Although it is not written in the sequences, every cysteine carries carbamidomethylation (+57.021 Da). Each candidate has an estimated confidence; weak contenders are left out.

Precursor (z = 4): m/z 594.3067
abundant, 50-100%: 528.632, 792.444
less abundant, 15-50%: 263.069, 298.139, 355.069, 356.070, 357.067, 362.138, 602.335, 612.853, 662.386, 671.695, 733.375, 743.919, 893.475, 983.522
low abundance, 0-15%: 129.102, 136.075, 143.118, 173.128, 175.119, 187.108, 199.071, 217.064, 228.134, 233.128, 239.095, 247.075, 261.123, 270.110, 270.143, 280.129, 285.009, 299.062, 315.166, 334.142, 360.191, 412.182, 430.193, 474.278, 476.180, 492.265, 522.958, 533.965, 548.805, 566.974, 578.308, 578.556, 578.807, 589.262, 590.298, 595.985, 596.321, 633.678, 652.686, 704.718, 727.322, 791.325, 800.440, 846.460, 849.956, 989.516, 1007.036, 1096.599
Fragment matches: 175.119 y1 +R, 474.278 y4 +NGK, 602.335 y5 +Q, 733.375 y6 +M, 846.460 y7 +L, 983.522 y8 +H, 492.265 y8^2, 1096.599 y9 +I, 548.805 y9^2, 612.853 y10^2 +K, 662.386 y11^2 +V, 743.919 y12^2 +Y, 792.444 y13^2 +P, 528.632 y13^3, 849.956 y14^2 +D, 566.974 y14^3, 893.475 y15^2 +S, 595.985 y15^3, 633.678 y16^3 +L, 652.686 y17^3 +G, 1007.036 y18^2 +G, 671.695 y18^3, 704.718 y19^3 +V, 263.069 b2 +M[+15.9949]D, 362.138 b3 +V, 476.180 b5 +GG, 589.262 b6 +L, 791.325 b8 +SD, 199.071 b2-CH4SO, 298.139 b3-CH4SO, 412.182 b5-CH4SO, 727.322 b8-CH4SO, 334.142 a3, 578.308 precursor-CH4SO^4, 228.134 GGL internal, 233.128 PY-CO internal, 261.123 PY internal, 315.166 GGLS internal, 360.191 PYV internal, 136.075 Imm-Y, 578.556 precursor-CH4SO^4 13C, 578.807 precursor-CH4SO^4 13C2, 596.321 y15^3 13C
Best candidate: M[+15.9949]DVGGLSDPYVKIHLMQNGKR (confidence 0.99)
Chemical formula: C102H168N30O31S2
Precursor error: +1.8 ppm
Explained intensity: 75%
Cleavages seen: 17 of 20
Observed mass: 2373.198 Da

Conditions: Origin (species): Homo sapiens. Protease: trypsin. Acquired with HCD fragmentation.